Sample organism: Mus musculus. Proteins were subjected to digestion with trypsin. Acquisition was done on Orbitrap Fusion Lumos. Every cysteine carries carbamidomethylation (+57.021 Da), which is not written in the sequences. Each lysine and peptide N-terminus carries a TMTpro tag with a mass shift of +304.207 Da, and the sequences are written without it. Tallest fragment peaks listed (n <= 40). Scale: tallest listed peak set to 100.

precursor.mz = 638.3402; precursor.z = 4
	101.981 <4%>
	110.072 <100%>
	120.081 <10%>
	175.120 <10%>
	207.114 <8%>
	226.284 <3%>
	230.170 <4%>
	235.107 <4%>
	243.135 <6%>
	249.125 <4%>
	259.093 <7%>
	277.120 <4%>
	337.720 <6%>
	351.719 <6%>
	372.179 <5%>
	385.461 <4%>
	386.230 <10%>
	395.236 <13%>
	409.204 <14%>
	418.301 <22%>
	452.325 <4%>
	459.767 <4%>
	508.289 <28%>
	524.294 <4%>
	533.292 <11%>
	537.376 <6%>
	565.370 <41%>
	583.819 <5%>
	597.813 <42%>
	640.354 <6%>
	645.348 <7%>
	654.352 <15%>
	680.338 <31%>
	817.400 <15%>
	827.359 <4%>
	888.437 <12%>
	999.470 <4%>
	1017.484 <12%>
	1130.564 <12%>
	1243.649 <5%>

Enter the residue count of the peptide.
19 amino acid residues.

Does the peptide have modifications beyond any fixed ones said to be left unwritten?
Nope.

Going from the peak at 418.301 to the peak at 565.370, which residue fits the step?
Between the peaks lies a gap of 147.069, matching phenylalanine (F), for which the residue mass is 147.068.

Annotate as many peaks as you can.
175.120 y1 +R
508.289 y4 +YGL
680.338 y6 +GD
817.400 y7 +H
409.204 y7++
888.437 y8 +A
1017.484 y9 +E
1130.564 y10 +L
1243.649 y11 +L
418.301 b1 +L
565.370 b2 +F
351.719 b3++ +H
395.236 b4++ +S
533.292 b6++ +FE
597.813 b7++ +E
654.352 b8++ +L
999.470 y9-H2O
386.230 b4-H2O++
459.767 b5-H2O++
645.348 b8-H2O++
537.376 a2
207.114 int(SF-CO)
235.107 int(SF)
243.135 int(EL)
249.125 int(FE-CO)
259.093 int(EE)
277.120 int(FE)
372.179 int(EEL)
110.072 imm H
120.081 imm F

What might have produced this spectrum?
LFHSFEELLLEAHGDYGLR (0.99)

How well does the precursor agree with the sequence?
Taking 638.3383 as the calculated m/z, the error equals +3.0 ppm.

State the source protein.
RWD domain-containing protein 2A (Rwdd2a, Q9D9S3), residues 238 to 256.

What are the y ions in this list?
y1, y4, y6, y7, y8, y9, y10 and y11.

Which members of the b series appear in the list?
b1, b2, b3, b4, b6, b7 and b8.